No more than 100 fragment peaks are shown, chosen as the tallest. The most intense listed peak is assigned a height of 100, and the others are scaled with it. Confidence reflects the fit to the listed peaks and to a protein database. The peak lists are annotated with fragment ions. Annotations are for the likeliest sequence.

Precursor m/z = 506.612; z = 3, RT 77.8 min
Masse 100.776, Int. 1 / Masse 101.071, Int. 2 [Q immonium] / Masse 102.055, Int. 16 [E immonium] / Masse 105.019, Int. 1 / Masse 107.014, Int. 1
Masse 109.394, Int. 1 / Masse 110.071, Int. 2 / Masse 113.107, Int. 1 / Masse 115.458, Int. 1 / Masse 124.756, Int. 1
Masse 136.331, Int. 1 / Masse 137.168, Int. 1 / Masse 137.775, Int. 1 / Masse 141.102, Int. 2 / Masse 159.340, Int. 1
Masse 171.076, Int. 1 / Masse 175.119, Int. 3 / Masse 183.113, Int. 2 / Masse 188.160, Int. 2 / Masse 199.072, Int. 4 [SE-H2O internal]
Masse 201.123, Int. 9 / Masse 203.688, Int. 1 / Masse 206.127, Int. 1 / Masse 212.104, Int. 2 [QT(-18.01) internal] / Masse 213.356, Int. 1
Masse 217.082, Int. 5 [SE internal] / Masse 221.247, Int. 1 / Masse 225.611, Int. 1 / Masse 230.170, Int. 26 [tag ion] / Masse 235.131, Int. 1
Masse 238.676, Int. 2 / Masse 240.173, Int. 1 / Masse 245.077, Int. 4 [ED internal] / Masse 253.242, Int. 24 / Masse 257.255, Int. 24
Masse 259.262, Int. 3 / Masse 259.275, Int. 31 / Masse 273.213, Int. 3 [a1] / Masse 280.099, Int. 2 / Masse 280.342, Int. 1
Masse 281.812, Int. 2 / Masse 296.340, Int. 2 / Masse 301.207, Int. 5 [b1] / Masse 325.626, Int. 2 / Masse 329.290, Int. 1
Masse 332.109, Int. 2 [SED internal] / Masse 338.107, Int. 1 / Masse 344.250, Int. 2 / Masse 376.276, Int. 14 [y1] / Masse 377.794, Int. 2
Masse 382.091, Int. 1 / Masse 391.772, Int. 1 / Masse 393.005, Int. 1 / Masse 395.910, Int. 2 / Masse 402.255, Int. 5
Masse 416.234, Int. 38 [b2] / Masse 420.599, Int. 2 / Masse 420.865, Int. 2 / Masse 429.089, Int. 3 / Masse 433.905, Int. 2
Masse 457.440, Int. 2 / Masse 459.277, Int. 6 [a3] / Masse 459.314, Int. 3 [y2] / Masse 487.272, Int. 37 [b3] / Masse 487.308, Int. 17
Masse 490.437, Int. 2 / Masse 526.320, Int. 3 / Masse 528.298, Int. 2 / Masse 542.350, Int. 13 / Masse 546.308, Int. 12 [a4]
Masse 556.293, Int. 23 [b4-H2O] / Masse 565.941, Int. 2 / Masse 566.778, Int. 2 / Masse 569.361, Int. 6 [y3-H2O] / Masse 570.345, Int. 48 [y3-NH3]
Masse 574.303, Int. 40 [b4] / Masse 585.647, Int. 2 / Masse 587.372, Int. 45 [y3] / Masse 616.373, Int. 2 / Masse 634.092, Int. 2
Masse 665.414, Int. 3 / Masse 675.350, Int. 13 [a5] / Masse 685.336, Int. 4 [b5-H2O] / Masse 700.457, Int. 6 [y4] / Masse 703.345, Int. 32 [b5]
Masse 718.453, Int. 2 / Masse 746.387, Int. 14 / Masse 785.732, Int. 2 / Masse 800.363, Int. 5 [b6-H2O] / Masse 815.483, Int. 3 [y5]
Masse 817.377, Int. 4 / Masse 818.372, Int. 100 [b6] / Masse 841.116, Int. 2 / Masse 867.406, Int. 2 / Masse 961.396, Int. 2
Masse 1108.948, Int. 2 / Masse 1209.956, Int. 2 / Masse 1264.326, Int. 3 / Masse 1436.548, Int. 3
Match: (+229.16)-ADASEDLQT(-18.01)K(+229.16)
Reliability: highly likely
Bond coverage: 9 of 9
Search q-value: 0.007
Protein match: Sperm-associated antigen 6 (MGAL_10B072896, A0A8B6GL71)
Protein's organism: Mytilus galloprovincialis
Residues whose order the peaks leave open: none

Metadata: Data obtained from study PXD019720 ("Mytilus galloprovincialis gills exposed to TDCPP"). This one is from Mytilus galloprovincialis. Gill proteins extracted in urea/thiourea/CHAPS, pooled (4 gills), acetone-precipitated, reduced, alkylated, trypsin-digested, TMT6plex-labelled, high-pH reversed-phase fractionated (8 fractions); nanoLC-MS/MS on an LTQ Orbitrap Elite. The sample: run type: fraction series; material: gills; mixed conditions: control, solvent control (acetone) and TDCPP 10 µg/L at 7 and 28 days; extract: high pH reversed-phase peptide fraction; fraction: fraction 1. Proteins were cut into peptides with trypsin. Instrument: LTQ Orbitrap Elite.